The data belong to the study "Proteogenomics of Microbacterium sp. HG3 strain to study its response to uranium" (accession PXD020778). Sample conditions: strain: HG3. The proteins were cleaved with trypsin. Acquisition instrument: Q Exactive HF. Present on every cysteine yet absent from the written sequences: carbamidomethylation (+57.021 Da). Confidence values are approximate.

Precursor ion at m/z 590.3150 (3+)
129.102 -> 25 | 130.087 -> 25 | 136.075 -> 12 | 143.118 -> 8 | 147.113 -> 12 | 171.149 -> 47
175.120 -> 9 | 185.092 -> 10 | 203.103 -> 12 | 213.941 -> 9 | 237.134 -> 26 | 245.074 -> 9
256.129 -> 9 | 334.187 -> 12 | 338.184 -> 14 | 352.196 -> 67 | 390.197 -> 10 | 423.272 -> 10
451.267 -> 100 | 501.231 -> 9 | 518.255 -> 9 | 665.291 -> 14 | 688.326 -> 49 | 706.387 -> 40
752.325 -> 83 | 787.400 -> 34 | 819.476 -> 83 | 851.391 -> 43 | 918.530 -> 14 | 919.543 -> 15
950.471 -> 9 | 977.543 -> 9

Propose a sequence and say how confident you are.
ITHVPTGIVVSM[Oxidation]QNEK
Certainty: 0.99

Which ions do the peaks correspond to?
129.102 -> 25 y1-H2O | 130.087 -> 25 y1-NH3 | 136.075 -> 12 none | 143.118 -> 8 none | 147.113 -> 12 y1 | 171.149 -> 47 none
175.120 -> 9 none | 185.092 -> 10 none | 203.103 -> 12 none | 213.941 -> 9 none | 237.134 -> 26 internal HV | 245.074 -> 9 none
256.129 -> 9 internal PTG | 334.187 -> 12 b3-H2O | 338.184 -> 14 internal THV | 352.196 -> 67 b3 | 390.197 -> 10 y3 | 423.272 -> 10 a4
451.267 -> 100 b4 | 501.231 -> 9 y4-NH3 | 518.255 -> 9 y4 | 665.291 -> 14 y5 | 688.326 -> 49 y6-CH4SO | 706.387 -> 40 b7
752.325 -> 83 y6 | 787.400 -> 34 none | 819.476 -> 83 b8 | 851.391 -> 43 y7 | 918.530 -> 14 b9 | 919.543 -> 15 none
950.471 -> 9 y8 | 977.543 -> 9 none